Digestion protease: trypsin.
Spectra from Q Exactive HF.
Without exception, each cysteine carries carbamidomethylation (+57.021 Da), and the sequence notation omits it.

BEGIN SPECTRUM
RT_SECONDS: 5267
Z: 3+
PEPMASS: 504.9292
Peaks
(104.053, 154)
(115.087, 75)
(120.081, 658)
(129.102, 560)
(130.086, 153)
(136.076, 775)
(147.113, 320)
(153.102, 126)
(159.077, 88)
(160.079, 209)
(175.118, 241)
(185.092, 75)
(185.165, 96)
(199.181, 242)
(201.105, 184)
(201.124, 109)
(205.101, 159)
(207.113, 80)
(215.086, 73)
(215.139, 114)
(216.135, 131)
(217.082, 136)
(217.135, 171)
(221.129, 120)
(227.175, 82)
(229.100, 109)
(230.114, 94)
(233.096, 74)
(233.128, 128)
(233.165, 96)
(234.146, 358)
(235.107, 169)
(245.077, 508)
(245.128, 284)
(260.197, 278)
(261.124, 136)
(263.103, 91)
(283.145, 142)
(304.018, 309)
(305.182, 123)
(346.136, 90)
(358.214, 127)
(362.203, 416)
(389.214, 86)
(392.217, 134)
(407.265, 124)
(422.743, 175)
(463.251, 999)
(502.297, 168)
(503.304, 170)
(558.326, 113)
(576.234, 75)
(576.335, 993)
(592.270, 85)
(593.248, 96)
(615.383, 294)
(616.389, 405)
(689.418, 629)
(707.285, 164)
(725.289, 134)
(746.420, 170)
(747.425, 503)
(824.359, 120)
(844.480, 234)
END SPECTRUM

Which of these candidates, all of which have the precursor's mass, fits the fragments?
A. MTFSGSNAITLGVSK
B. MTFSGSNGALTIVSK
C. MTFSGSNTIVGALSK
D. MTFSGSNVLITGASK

D
Count of matched b and y ions: 4 for A, 4 for B, 4 for C and 10 for D.

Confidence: high, 99%
Annotation:
y1: 147.113
y2: 234.146
y3: 305.182
y4: 362.203
y5: 463.251
y6: 576.335
y7: 689.418
b2: 233.096
b7: 725.289
b8: 824.359
y1-H2O: 129.102
y1-NH3: 130.086
y2-H2O: 216.135
y6-H2O: 558.326
b2-H2O: 215.086
b7-H2O: 707.285
a2: 205.101
int TG: 159.077
int LI-CO: 199.181
int FS-CO: 207.113
int IT: 215.139
int LI: 227.175
int TGA: 230.114
int FS: 235.107
int SGSN: 346.136
immonium M: 104.053
immonium F: 120.081
Likely interfering peptide: YPMLLVDR [z=2] - y1 175.118, b2 261.124, y3 389.214, y4 502.297, y5 615.383, y6 746.420